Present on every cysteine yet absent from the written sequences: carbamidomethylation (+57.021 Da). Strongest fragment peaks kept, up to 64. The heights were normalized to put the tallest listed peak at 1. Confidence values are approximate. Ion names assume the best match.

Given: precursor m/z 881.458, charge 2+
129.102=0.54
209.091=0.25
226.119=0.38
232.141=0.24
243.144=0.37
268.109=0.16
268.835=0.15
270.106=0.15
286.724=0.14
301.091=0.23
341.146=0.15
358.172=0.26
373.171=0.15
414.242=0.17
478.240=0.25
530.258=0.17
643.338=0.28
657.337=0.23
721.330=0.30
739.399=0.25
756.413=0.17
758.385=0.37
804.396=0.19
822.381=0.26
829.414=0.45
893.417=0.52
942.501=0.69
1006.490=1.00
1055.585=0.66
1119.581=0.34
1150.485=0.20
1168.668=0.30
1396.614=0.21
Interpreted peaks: 226.119 -> b2-NH3 | 243.144 -> b2 | 341.146 -> b3-NH3 | 358.172 -> b3 | 414.242 -> y4-CH4SO | 478.240 -> y4 | 530.258 -> b5 | 643.338 -> b6 | 721.330 -> y7 | 739.399 -> b7-NH3 | 756.413 -> b7 | 822.381 -> y8 | 829.414 -> y9-CH4SO | 893.417 -> y9 | 942.501 -> y10-CH4SO | 1006.490 -> y10 | 1055.585 -> y11-CH4SO | 1119.581 -> y11 | 1168.668 -> y12-CH4SO
Candidates, best first:
- NKDTALILATGGEGM[Oxidation]VR (0.99)
Cleavages seen: 9 of 16; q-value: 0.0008; Order taken from the database: N1-K2, T4-A5, G11-E13, G14-R17

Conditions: Sample conditions: organism: Clostridium kluyveri-dominated enrichment culture; material: cell pellet; medium: mineral medium. Proteolysis: trypsin. Fragment spectra were generated by HCD and measured on Q Exactive.